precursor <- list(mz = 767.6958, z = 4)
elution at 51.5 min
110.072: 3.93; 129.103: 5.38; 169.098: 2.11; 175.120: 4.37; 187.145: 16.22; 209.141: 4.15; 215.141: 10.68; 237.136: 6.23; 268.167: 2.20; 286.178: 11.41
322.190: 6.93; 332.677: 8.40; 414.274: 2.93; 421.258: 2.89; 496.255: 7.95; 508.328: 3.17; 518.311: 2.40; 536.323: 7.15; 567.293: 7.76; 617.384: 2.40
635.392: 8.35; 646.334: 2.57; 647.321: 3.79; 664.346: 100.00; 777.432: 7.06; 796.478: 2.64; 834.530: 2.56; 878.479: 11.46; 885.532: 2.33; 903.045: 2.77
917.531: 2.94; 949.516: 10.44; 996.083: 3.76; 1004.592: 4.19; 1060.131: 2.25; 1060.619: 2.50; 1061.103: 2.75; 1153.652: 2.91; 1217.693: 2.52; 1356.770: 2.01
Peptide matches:
#1 TLAIHVKALTADSIRITWKATLPASSFR - secure, 99%
Molecular formula: C140H231N39O38
Error: +6.5 ppm
Matched intensity: 92%
Source protein: Leucine-rich repeat transmembrane protein FLRT1 (FLRT1, Q9NZU1)
Species: Homo sapiens
Neutral mass: 3066.754 Da
Order taken from the database: T1-L2, I4-H5, K7-A8, L9-D12, S13-T17
Fragment annotation:
110.072: 3.93 (H immonium); 129.103: 5.38 (?); 169.098: 2.11 (internal-PA); 175.120: 4.37 (y1); 187.145: 16.22 (a2); 209.141: 4.15 (internal-HV-CO); 215.141: 10.68 (b2); 237.136: 6.23 (internal-HV); 268.167: 2.20 (b3-H2O); 286.178: 11.41 (b3)
322.190: 6.93 (y2); 332.677: 8.40 (y6++); 414.274: 2.93 (internal-KALT); 421.258: 2.89 (internal-AIHV); 496.255: 7.95 (y4); 508.328: 3.17 (a5); 518.311: 2.40 (b5-H2O); 536.323: 7.15 (b5); 567.293: 7.76 (y5); 617.384: 2.40 (b6-H2O)
635.392: 8.35 (b6); 646.334: 2.57 (y6-H2O); 647.321: 3.79 (y6-NH3); 664.346: 100.00 (y6); 777.432: 7.06 (y7); 796.478: 2.64 (?); 834.530: 2.56 (b8); 878.479: 11.46 (y8); 885.532: 2.33 (?); 903.045: 2.77 (b17++)
917.531: 2.94 (y16++); 949.516: 10.44 (y9); 996.083: 3.76 (b18++); 1004.592: 4.19 (?); 1060.131: 2.25 (b19++); 1060.619: 2.50 (?); 1061.103: 2.75 (?); 1153.652: 2.91 (?); 1217.693: 2.52 (b12-NH3); 1356.770: 2.01 (?)

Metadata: The sample was taken from Homo sapiens. The protein sample was treated with trypsin for digestion. Fragmentation = HCD.